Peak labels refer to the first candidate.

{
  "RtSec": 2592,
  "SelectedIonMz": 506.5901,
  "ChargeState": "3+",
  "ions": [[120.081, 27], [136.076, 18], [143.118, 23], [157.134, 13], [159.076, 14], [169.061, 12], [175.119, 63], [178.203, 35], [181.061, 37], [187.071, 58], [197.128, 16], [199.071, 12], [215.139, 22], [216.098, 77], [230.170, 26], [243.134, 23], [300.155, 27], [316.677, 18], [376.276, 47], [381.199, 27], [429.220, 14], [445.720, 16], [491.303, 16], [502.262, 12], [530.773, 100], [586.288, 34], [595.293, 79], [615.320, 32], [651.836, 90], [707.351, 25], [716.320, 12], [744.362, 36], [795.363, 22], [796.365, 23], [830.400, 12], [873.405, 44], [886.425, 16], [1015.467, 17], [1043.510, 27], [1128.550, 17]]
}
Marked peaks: y1 +R = 175.119; y5 2+ = 316.677; y6 2+ +E = 381.199; y7 2+ +E = 445.720; y8 2+ +L = 502.262; y9 2+ +G = 530.773; y10 2+ +E = 595.293; y11 2+ +L = 651.836; b2 +SQ = 216.098; y3-NH3 = 429.220; y5-NH3 = 615.320; y6-NH3 = 744.362; y7-NH3 = 873.405; y9-NH3 = 1043.510; y10-H2O 2+ = 586.288; y12-NH3 2+ = 707.351; b2-NH3 = 199.071; int. EG-CO = 159.076; int. EG-H2O = 169.061; int. EG = 187.071; int. LE-CO = 215.139; int. LE = 243.134; int. LEG = 300.155
Leading candidate: SQLEGLEESVRDR, confident, 99%
PTMs: none; Chemical formula: C61H104N20O25; Monoisotopic mass: 1516.7481 Da; Mass error: +0.2 ppm; Share of listed intensity explained: 70%; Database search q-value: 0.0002; Stretches of unproven order: S1-Q2, S9-D12

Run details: organism=Mus musculus. Sample conditions: run type: fraction series; material: liver; genotype: Hlcs floxed; time: 24 h fasted; tmt mix: eGFP-injected control and iCre-injected Hlcs liver knockout; fraction: 12. Digestion of the proteins employed trypsin. Acquisition details: instrument Orbitrap Fusion Lumos, fragmentation HCD.